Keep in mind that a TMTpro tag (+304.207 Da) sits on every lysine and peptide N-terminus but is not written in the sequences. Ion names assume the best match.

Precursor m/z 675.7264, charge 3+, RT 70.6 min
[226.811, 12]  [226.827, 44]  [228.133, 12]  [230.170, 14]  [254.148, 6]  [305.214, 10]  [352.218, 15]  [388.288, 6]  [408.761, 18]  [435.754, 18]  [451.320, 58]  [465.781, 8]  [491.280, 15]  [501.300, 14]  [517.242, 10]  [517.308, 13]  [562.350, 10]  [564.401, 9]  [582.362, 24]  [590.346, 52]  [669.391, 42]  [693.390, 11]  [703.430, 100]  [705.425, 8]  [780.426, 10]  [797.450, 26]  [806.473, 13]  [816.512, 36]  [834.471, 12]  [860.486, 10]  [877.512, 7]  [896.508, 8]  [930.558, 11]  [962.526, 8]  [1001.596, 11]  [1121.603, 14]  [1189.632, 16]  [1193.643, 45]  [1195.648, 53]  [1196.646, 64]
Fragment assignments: 451.320: y1; 582.362: y2; 669.391: y3; 797.450: y4; 491.280: b2; 590.346: b3; 703.430: b4; 816.512: b5; 930.558: b6; 1001.596: b7; 780.426: y4-NH3; 562.350: a3; 228.133: int. LN; 305.214: cleaved tag
First choice: GEVLLNAQVQSMK
Chance of being right: 99%
Mods: only the fixed ones
Formula: C76[13C]14H155N19[15N]4O26S
Share of listed intensity explained: 48%
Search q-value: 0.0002
Protein: AsmA-like C-terminal domain-containing protein (Bd2199, Q6ML23)
Stretches of unproven order: G1-E2, Q8-V9

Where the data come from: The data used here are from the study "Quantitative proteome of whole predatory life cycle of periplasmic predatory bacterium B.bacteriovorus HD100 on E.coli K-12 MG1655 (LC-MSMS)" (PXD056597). Origin (species): Bdellovibrio bacteriovorus HD100. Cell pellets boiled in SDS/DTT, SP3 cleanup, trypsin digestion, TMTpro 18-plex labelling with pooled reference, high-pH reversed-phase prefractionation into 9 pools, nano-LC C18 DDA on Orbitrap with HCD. Protease used: trypsin. Instrument | Orbitrap Fusion Lumos.